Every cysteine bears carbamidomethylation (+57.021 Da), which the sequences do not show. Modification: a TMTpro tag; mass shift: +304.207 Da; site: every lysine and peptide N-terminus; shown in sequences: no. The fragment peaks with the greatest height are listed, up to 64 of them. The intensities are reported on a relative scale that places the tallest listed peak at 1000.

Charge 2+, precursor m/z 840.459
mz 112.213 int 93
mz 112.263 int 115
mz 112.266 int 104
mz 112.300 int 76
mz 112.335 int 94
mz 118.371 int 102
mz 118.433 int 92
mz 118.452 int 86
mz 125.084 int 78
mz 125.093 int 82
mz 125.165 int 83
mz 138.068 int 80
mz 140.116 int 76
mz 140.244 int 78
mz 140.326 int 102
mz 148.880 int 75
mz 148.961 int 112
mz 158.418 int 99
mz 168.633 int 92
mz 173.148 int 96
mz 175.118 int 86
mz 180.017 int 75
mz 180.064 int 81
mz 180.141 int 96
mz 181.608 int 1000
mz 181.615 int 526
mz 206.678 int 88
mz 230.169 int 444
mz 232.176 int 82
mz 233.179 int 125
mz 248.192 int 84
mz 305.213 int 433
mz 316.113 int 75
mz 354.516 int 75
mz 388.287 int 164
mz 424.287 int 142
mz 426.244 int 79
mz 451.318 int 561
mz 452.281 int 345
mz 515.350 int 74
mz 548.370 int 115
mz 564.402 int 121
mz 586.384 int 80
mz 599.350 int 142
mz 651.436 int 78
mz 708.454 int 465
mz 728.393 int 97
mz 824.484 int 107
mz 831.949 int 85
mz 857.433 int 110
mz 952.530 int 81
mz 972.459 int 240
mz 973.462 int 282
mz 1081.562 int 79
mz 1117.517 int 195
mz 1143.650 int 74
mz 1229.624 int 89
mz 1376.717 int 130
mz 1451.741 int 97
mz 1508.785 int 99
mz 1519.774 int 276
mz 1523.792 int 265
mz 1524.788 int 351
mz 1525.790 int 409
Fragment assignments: y1 +K = 451.318, y2 +L = 564.402, y3 +S = 651.436, y4 +G = 708.454, y6 +ED = 952.530, y7 +E = 1081.562, b1 +F = 452.281, b2 +F = 599.350, b3 +E = 728.393, b4 +E = 857.433, b5 +D = 972.459, a1 = 424.287, precursor-NH3++ = 831.949, intact tag = 305.213, b5 isotope = 973.462
Peptide: FFEEDGSLK (firm)
PTMs: only the fixed ones | Chemical formula: C65[13C]14H120N12[15N]4O23 | Calculated mass: 1678.9063 Da | Bond coverage: 8 of 8 | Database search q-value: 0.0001 | From protein: BRCA1-A complex subunit Abraxas 1 (ABRAXAS1, Q6UWZ7) | Location: 202-210 | Species: Homo sapiens | Measured neutral mass: 1678.903 Da | Residues whose order the peaks leave open: none

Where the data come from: Material from Homo sapiens was analysed. Conditions of this sample: material: Merkel cell carcinoma cells. Peptides were produced with trypsin as the protease. The fragmentation method was HCD, and the measurements were made on Orbitrap Eclipse.